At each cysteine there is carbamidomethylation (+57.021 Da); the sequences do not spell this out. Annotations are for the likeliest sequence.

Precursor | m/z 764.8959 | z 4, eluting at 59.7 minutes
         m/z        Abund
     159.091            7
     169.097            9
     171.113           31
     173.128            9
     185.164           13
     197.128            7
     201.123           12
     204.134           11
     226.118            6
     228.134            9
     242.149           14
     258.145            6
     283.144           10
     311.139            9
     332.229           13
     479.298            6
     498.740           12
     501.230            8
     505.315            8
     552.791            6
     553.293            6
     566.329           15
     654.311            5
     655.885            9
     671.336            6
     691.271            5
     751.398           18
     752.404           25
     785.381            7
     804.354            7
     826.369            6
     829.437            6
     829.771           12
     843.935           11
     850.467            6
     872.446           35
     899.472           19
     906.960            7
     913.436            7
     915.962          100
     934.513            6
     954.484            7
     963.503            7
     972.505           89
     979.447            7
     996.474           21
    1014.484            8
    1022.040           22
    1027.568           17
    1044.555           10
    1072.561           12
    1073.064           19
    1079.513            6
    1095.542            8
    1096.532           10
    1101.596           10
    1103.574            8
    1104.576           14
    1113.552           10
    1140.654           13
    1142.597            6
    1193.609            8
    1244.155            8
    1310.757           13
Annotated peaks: y2 +GK at 204.13, y3 +K at 332.23, y4 +F at 479.30, y5 +S at 566.33, y6 +W at 752.40, y7 +F at 899.47, y8 +K at 1027.57, y9 +L at 1140.65, y11 +GL at 1310.76, y11(2+) at 655.89, y14(2+) +CSE at 843.94, y15(2+) +G at 872.45, y16(2+) +S at 915.96, y17(2+) +I at 972.51, y18(2+) +V at 1022.04, y19(2+) +T at 1072.56, y21(2+) +NQ at 1193.61, b2 +GL at 171.11, b3 +A at 242.15, b7 at 671.34, b8 +N at 785.38, b9 +Q at 913.44, b10 +T at 1014.48, b11 +V at 1113.55, y16-H2O(2+) at 906.96, y17-H2O(2+) at 963.50, b7-NH3 at 654.31, b10-H2O at 996.47, b11-H2O at 1095.54, b11-NH3 at 1096.53, internal TV-CO at 173.13, internal TV at 201.12, internal NL at 228.13, internal ISG at 258.15, immonium W at 159.09, y19(2+) 13C at 1073.06
Assignment: GLASDNLNQTVISGCSEGLLKFWSFKGK 99%
Mods: only the fixed ones | Chemical formula: C136H214N36O42S | Calculated mass: 3055.5437 Da | Mass error: +3.5 ppm | Bonds covered: 19 of 27 | Residues the ladder does not order: G1-L2, S4-L7, C15-E17, G18-L19, G27-K28

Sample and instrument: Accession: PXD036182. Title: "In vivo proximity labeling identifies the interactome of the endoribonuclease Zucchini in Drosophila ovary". In terms of species, the sample is from Drosophila melanogaster. Sample details: material: ovary; genotype: transgenic Zucchini-TurboID; treatment: bait: Zucchini-TurboID; extract: streptavidin-enriched biotinylated peptides. Protease: trypsin. Measured on Orbitrap Eclipse (HCD).